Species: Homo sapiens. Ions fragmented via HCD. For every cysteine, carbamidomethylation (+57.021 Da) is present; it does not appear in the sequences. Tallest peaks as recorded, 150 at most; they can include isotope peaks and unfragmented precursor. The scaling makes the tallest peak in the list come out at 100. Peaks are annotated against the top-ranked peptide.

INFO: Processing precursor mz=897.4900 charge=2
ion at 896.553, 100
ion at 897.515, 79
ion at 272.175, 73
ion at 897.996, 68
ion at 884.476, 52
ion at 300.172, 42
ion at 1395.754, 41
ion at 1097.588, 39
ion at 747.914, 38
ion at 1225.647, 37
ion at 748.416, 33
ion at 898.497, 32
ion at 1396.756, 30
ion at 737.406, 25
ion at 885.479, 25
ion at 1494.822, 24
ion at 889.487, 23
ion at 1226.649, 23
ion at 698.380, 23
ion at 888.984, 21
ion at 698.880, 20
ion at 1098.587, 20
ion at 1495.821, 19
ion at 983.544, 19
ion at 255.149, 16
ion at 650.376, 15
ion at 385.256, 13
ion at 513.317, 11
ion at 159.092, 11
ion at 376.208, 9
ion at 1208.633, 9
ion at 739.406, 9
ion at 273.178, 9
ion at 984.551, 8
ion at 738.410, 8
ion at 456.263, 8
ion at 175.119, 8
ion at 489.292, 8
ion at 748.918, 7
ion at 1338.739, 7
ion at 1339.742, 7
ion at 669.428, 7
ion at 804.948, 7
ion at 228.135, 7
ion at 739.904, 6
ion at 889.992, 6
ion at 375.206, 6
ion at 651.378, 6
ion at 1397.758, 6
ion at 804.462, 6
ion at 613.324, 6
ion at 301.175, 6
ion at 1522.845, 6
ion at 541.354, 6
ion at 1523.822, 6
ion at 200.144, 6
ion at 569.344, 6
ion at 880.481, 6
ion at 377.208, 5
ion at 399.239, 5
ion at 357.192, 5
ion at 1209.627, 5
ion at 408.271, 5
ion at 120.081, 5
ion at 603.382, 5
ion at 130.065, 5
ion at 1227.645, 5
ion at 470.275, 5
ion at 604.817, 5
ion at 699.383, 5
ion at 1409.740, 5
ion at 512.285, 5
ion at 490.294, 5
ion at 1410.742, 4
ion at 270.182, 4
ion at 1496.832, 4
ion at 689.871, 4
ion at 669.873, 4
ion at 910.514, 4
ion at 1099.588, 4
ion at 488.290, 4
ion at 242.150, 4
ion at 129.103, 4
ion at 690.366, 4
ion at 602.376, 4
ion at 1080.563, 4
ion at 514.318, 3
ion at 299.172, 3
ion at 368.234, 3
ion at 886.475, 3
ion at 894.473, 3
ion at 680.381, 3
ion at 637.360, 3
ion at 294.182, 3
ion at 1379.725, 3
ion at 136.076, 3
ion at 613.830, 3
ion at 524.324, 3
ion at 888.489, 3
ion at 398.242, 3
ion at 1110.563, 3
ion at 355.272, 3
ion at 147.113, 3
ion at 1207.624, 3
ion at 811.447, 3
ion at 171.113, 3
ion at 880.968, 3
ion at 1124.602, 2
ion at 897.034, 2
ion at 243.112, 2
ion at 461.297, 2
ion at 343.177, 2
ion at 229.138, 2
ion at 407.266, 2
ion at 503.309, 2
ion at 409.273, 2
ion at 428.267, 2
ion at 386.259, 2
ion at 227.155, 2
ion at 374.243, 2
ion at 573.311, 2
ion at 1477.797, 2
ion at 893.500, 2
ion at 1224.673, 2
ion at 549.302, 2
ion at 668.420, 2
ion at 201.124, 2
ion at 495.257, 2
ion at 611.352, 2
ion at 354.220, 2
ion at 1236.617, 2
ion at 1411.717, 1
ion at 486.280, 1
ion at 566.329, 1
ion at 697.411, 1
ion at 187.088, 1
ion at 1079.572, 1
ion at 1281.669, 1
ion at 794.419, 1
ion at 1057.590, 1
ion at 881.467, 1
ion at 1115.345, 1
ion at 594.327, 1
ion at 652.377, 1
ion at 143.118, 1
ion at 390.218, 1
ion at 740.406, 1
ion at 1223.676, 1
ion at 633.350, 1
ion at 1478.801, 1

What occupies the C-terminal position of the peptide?
Arginine (R).

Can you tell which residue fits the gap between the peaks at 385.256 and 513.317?
The gap comes to 128.061. The residue that fits is glutamine (Q), residue mass 128.059.

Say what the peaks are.
175.119 [y1+ +R], 272.175 [y2+ +P], 385.256 [y3+ +L], 513.317 [y4+ +Q], 650.376 [y5+ +H], 737.406 [y6+ +S], 884.476 [y7+ +F], 983.544 [y8+ +V], 1097.588 [y9+ +N], 549.302 [y9++], 1225.647 [y10+ +Q], 613.324 [y10++], 1338.739 [y11+ +L], 669.873 [y11++], 1395.754 [y12+ +G], 698.380 [y12++], 1494.822 [y13+ +V], 747.914 [y13++], 804.462 [y14++ +L], 300.172 [b2+ +WL], 399.239 [b3+ +V], 456.263 [b4+ +G], 569.344 [b5+ +L], 697.411 [b6+ +Q], 811.447 [b7+ +N], 910.514 [b8+ +V], 1057.590 [b9+ +F], 1281.669 [b11+ +SH], 1409.740 [b12+ +Q], 255.149 [y2-NH3+], 368.234 [y3-NH3+], 633.350 [y5-NH3+], 1079.572 [y9-H2O+], 1080.563 [y9-NH3+], 1207.624 [y10-H2O+], 1208.633 [y10-NH3+], 604.817 [y10-NH3++], 689.871 [y12-NH3++], 1477.797 [y13-NH3+], 739.406 [y13-NH3++], 680.381 [b6-NH3+], 794.419 [b7-NH3+], 893.500 [b8-NH3+], 428.267 [a4+], 541.354 [a5+], 888.489 [p-H2O++], 888.984 [p-NH3++], 143.118 [internal-GL-CO], 171.113 [internal-GL], 242.150 [internal-LQ], 243.112 [internal-QN], 270.182 [internal-LVG], 299.172 [internal-GLQ], 398.242 [internal-VGLQ], 120.081 [imm(F)], 159.092 [imm(W)], 273.178 [y2+ iso1], 301.175 [b2+ iso1], 386.259 [y3+ iso1], 514.318 [y4+ iso1], 613.830 [y10++ iso1], 651.378 [y5+ iso1], 652.377 [y5+ iso2], 690.366 [y12-NH3++ iso1], 698.880 [y12++ iso1], 699.383 [y12++ iso2], 738.410 [y6+ iso1], 739.904 [y13-NH3++ iso1], 740.406 [y13-NH3++ iso2], 748.416 [y13++ iso1], 748.918 [y13++ iso2], 885.479 [y7+ iso1], 886.475 [y7+ iso2], 889.487 [p-NH3++ iso1], 889.992 [p-NH3++ iso2], 984.551 [y8+ iso1], 1098.587 [y9+ iso1], 1099.588 [y9+ iso2], 1209.627 [y10-NH3+ iso1], 1226.649 [y10+ iso1], 1227.645 [y10+ iso2], 1339.742 [y11+ iso1], 1396.756 [y12+ iso1], 1397.758 [y12+ iso2], 1410.742 [b12+ iso1], 1478.801 [y13-NH3+ iso1], 1495.821 [y13+ iso1], 1496.832 [y13+ iso2]

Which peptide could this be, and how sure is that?
WLVGLQNVFSHQLPR [90%]

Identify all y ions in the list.
y1, y2, y3, y4, y5, y6, y7, y8, y9, y10, y11, y12, y13 and y14.

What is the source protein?
Histone acetyltransferase KAT2A (KAT2A, Q92830), residues 519 to 533; the same sequence is also encoded elsewhere (other genes: 1).

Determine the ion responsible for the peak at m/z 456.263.
The ion observed at m/z 456.263 is b4+. It represents the first 4 residues (WLVG), charge 1+.